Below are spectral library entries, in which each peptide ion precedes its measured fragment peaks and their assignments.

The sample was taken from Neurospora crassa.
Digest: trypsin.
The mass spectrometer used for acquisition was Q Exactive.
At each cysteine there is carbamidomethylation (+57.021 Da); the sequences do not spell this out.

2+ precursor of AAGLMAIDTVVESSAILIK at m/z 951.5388
101.072 = 0.091
104.054 = 0.196 imm M
112.052 = 0.233
115.088 = 0.068 a(2)
120.081 = 1.000
129.102 = 0.338 y(1)-H2O
130.087 = 0.099 y(1)-NH3
136.062 = 0.333
143.082 = 0.183 b(2)
143.119 = 0.211
147.114 = 0.292 y(1)
152.058 = 0.459
157.134 = 0.069
169.098 = 0.107
169.134 = 0.085
171.113 = 0.078
175.120 = 0.248
197.130 = 0.072
200.104 = 0.705 b(3)
201.124 = 0.105
203.086 = 0.103
211.145 = 0.110
227.104 = 0.098
240.136 = 0.078
242.151 = 0.101 internal AGL
260.199 = 0.095 y(2)
268.167 = 0.255
271.148 = 0.085
285.193 = 0.617 a(4)
297.196 = 0.081
302.158 = 0.078
302.678 = 0.123
302.720 = 0.480
311.207 = 0.072
313.188 = 0.416 b(4)
331.146 = 0.102
339.203 = 0.166
351.205 = 0.108
356.232 = 0.114
368.233 = 0.165
373.193 = 0.181 internal AGLM
373.283 = 0.227 y(3)
383.192 = 0.097
384.227 = 0.273
399.213 = 0.202
402.181 = 0.107
415.220 = 0.075 internal DTVV
416.234 = 0.270 a(5)
439.266 = 0.106
444.229 = 0.331 b(5)
470.245 = 0.108
482.262 = 0.097
486.365 = 0.098 y(4)
487.272 = 0.186 a(6)
515.266 = 0.309 b(6)
557.335 = 0.081
587.307 = 0.078
686.381 = 0.069
700.393 = 0.079
731.474 = 0.068 y(7)
771.357 = 0.096
860.507 = 0.102 y(8)
959.576 = 0.254 y(9)
1274.730 = 0.188 y(12)
Reliability: confident

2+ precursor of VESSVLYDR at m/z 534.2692
101.071 = 0.083
102.055 = 0.309 imm E
110.072 = 0.436
112.087 = 0.074 imm R-NH3
115.087 = 0.076
116.071 = 0.133
120.081 = 0.200
129.066 = 0.098
129.102 = 0.536
130.086 = 0.124
136.076 = 0.421 imm Y
140.071 = 0.065
143.118 = 0.109
147.113 = 0.160
155.082 = 0.064
158.092 = 0.151 y(1)-NH3
159.092 = 0.072
166.052 = 0.332
171.113 = 0.079
173.129 = 0.114
175.119 = 1.000 y(1)
183.113 = 0.091
183.149 = 0.102
185.165 = 0.111 internal VL-CO
197.129 = 0.178
199.071 = 0.066 internal ES-H2O
201.123 = 0.870 a(2)
213.160 = 0.126 internal VL
215.139 = 0.275
216.098 = 0.081
217.082 = 0.090 internal ES
223.155 = 0.063
229.118 = 0.389 b(2)
233.165 = 0.071
249.160 = 0.104
251.150 = 0.143
256.128 = 0.132 internal SSV-H2O
265.121 = 0.084
270.181 = 0.180
272.172 = 0.069
273.119 = 0.075 y(2)-NH3
274.142 = 0.092 internal SSV
288.203 = 0.061
322.144 = 0.061
341.255 = 0.079
436.184 = 0.078 y(3)-NH3
453.208 = 0.205 y(3)
497.270 = 0.078
503.268 = 0.063
507.293 = 0.164
549.279 = 0.076
566.293 = 0.346 y(4)
588.350 = 0.080
606.311 = 0.074
607.312 = 0.118
609.351 = 0.133
663.314 = 0.063
664.315 = 0.073
665.365 = 0.156 y(5)
752.396 = 0.147 y(6)
821.406 = 0.070
823.380 = 0.110
839.425 = 0.777 y(7)
968.466 = 0.160 y(8)
Reliability: confident

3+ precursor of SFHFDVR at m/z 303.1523
103.055 = 0.013
104.053 = 0.014
110.072 = 0.535 imm H
112.087 = 0.022 imm R-NH3
115.087 = 0.016
116.071 = 0.027
120.081 = 0.434 imm F
129.102 = 0.075
130.050 = 0.011
130.086 = 0.028
132.102 = 0.035
136.076 = 0.031
138.066 = 0.021
142.097 = 0.033
143.118 = 0.065
144.081 = 0.019
144.102 = 0.020
147.113 = 0.056
157.108 = 0.022 y(1)-H2O
158.092 = 0.049 y(1)-NH3
159.113 = 0.064
160.076 = 0.013
161.128 = 0.024
162.091 = 0.018
166.061 = 0.109
171.113 = 0.075
173.128 = 0.028
175.119 = 0.251 y(1)
187.107 = 0.027
189.123 = 0.081
201.123 = 0.020
207.113 = 0.081 a(2)
212.118 = 0.097
217.133 = 0.012
233.165 = 0.035
234.145 = 0.018
235.107 = 0.032 b(2)
239.150 = 0.013
240.112 = 0.013
257.139 = 0.151 internal FH-CO
257.162 = 0.049 y(2)-NH3
260.196 = 0.030
263.102 = 0.017 internal FD
268.108 = 0.142
274.187 = 1.000 y(2)
276.182 = 0.045
285.134 = 0.310 internal FH
288.202 = 0.013
337.174 = 0.184 y(5)^2+
347.230 = 0.011
354.153 = 0.029 b(3)-H2O
382.151 = 0.073
389.214 = 0.092 y(3)
400.161 = 0.096 internal HFD
432.202 = 0.017 internal FHF
494.299 = 0.026
512.192 = 0.011
519.256 = 0.015 y(4)-NH3
536.283 = 0.209 y(4)
547.230 = 0.015 internal FHFD
673.338 = 0.031 y(5)
Reliability: confident

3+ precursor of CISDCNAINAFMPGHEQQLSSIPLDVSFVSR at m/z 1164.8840
110.071 = 0.135 imm H
120.081 = 0.134 imm F
129.102 = 0.105
133.043 = 0.134 a(1)
136.075 = 0.047
155.117 = 0.065
158.092 = 0.034 y(1)-NH3
161.038 = 0.055
169.097 = 0.030
175.119 = 0.129 y(1)
183.113 = 0.040 internal IS-H2O
184.073 = 0.036
201.105 = 0.050 internal MP-CO
201.123 = 0.033 internal IS
228.134 = 0.045 internal IN
229.100 = 0.064 internal MP
242.149 = 0.113 internal QL
246.127 = 1.000 a(2)
274.121 = 0.243 b(2)
275.082 = 0.052
292.138 = 0.042 internal PGH
299.169 = 0.031 internal NAI
326.170 = 0.040 internal PLD
333.156 = 0.045 a(3)
346.116 = 0.064 internal CNA
361.153 = 0.114 b(3)
390.111 = 0.030
421.177 = 0.049 internal PGHE
476.178 = 0.042 b(4)
508.282 = 0.041 y(4)
510.275 = 0.035 y(9)^2+
548.177 = 0.091
549.242 = 0.041 internal PGHEQ
595.318 = 0.130 y(5)
677.293 = 0.120 internal PGHEQQ
694.390 = 0.377 y(6)
730.280 = 0.039
735.983 = 0.032
766.273 = 0.041
790.385 = 0.040
804.256 = 0.044 b(7)-NH3
809.406 = 0.055 y(7)
821.288 = 0.050 b(7)
845.443 = 0.032
877.410 = 0.035
922.484 = 0.033 y(8)
946.430 = 0.033
964.425 = 0.035
1002.516 = 0.037 y(9)-NH3
1019.550 = 0.882 y(9)
1040.042 = 0.034 y(19)-NH3^2+
1048.535 = 0.224 y(19)^2+
1059.508 = 0.112
1132.603 = 0.037
1219.653 = 0.102 y(11)
1306.687 = 0.234 y(12)
1307.674 = 0.153
1308.701 = 0.035
1419.763 = 0.053 y(13)
1675.850 = 0.046
1703.207 = 0.038
2095.995 = 0.037
2608.806 = 0.040
2722.469 = 0.039
Reliability: confident

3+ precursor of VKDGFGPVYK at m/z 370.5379
110.072 = 0.398
116.071 = 0.037
120.081 = 0.719 imm F
127.086 = 0.190
129.102 = 1.000 y(1)-H2O
130.086 = 0.409 y(1)-NH3
136.076 = 0.486 imm Y
141.102 = 0.078
143.118 = 0.159
147.113 = 0.605 y(1)
155.081 = 0.257
158.093 = 0.082
166.061 = 0.035
169.134 = 0.290
173.056 = 0.116
175.119 = 0.472
183.113 = 0.044
190.083 = 0.043
197.128 = 0.255
211.107 = 0.045
223.154 = 0.040
235.143 = 0.145
237.134 = 0.051
243.149 = 0.128
251.149 = 0.114
253.652 = 0.340 y(4)^2+
260.149 = 0.148
271.175 = 0.035
278.152 = 0.037
285.010 = 0.201
288.203 = 0.441
292.166 = 0.102 y(2)-H2O
294.145 = 0.125 b(6)-NH3^2+
301.151 = 0.041 internal KDG
304.679 = 0.039
310.176 = 0.648 y(2)
313.191 = 0.104
316.165 = 0.037
321.194 = 0.040
329.147 = 0.051
339.166 = 0.033
350.217 = 0.049
355.069 = 0.101
360.191 = 0.033 internal PVY
389.218 = 0.043
401.287 = 0.038
402.215 = 0.035
403.198 = 0.116
407.230 = 0.091
409.245 = 0.276 y(3)
420.222 = 0.196
431.192 = 0.034
487.230 = 0.084
488.214 = 0.038
506.289 = 0.178
512.317 = 0.113
531.324 = 0.040
563.320 = 0.142 y(5)
564.316 = 0.051
604.305 = 0.037 b(6)
608.350 = 0.039
609.339 = 0.167
626.365 = 0.249
637.328 = 0.121
Reliability: confident